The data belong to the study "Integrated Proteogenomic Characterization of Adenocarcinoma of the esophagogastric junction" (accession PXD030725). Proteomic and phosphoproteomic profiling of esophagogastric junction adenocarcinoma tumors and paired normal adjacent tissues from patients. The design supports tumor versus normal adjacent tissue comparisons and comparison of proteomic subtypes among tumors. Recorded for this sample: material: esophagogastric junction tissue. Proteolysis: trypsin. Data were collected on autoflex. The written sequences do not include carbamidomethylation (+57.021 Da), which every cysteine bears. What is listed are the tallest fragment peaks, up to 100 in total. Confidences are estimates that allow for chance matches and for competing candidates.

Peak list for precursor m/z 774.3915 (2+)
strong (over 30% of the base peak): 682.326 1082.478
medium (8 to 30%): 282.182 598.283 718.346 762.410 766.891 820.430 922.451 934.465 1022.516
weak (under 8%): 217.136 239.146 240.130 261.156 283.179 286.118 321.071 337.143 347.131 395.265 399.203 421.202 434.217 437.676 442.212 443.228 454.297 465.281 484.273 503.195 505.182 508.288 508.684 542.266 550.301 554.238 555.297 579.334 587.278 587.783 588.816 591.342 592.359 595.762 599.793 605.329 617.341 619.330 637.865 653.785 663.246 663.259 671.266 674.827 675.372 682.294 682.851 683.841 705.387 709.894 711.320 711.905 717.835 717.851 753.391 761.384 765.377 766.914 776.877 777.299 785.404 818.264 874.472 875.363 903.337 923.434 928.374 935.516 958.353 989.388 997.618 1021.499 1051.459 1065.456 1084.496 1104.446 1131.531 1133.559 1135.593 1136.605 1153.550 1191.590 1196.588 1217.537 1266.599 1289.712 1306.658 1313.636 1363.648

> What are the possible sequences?
1. LAPALCCGNTMVLK, very strong, 99%

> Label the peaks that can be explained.
282.182	b3
442.212	PALC internal
591.342	y5
598.283	y10 2+
682.326	y12 2+
705.387	y6
717.851	y13 2+
762.410	y7
765.377	prec-H2O 2+
922.451	y8
1065.456	y9-NH3
1082.478	y9
1266.599	y11
1363.648	y12

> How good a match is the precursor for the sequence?
Theory gives m/z 774.3908; the error is then +0.9 ppm.